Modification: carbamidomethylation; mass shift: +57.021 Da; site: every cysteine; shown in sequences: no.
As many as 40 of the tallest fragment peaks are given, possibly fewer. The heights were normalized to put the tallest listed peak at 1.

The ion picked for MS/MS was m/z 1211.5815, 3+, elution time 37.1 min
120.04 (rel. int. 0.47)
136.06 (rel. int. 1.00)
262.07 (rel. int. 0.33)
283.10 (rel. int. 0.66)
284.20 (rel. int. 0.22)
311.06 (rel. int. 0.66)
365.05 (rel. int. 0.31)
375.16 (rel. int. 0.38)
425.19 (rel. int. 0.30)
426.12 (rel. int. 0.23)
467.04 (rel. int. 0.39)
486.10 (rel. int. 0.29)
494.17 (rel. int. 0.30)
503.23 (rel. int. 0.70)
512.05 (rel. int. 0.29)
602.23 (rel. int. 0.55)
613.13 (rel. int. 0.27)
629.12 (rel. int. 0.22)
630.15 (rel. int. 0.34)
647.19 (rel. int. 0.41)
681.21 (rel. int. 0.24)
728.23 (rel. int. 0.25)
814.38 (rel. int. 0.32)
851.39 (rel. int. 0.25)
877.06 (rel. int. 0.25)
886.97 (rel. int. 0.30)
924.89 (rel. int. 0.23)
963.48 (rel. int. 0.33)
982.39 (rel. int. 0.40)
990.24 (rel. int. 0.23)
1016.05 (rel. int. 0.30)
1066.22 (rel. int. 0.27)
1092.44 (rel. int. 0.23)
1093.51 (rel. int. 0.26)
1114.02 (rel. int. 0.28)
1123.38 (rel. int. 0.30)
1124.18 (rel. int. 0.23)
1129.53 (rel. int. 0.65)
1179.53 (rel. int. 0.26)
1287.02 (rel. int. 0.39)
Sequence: YFNSYAMLASQLNVMQHNGELEEFTIVQLDK, high, 90%
Calculated monoisotopic mass: 3631.7327 Da
Intensity explained: 60%
Bonds covered: 13 of 30
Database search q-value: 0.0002
Taxon: Drosophila melanogaster
Residues whose order the peaks leave open: Y1-F2, Y5-L8, S10-Q11, L12-V14, M15-E22, F24-I26, D30-K31
What each peak is:
| m/z | ion |
|---|---|
| 120.04 | immonium F |
| 136.06 | immonium Y |
| 262.07 | y2 |
| 283.10 | a2 |
| 311.06 | b2 |
| 375.16 | y3 |
| 425.19 | b3 |
| 486.10 | y4-NH3 |
| 494.17 | b4-H2O |
| 503.23 | y4 |
| 512.05 | b4 |
| 602.23 | y5 |
| 647.19 | a5 |
| 728.23 | b6-H2O |
| 963.48 | y8 |
| 990.24 | b8 |
| 1016.05 | y17++ |
| 1092.44 | y9 |
| 1114.02 | y19-NH3++ or y19-H2O++ |
| 1179.53 | y20++ |
| 1287.02 | y22++ |

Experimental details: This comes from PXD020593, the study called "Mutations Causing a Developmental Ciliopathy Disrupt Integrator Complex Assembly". The study's record names Drosophila melanogaster and Homo sapiens. Experimental condition: strain: S2. Proteins were cut into peptides with trypsin. Instrument of acquisition: Orbitrap Fusion. Low-resolution MS/MS; allow 0.5 m/z on fragment masses.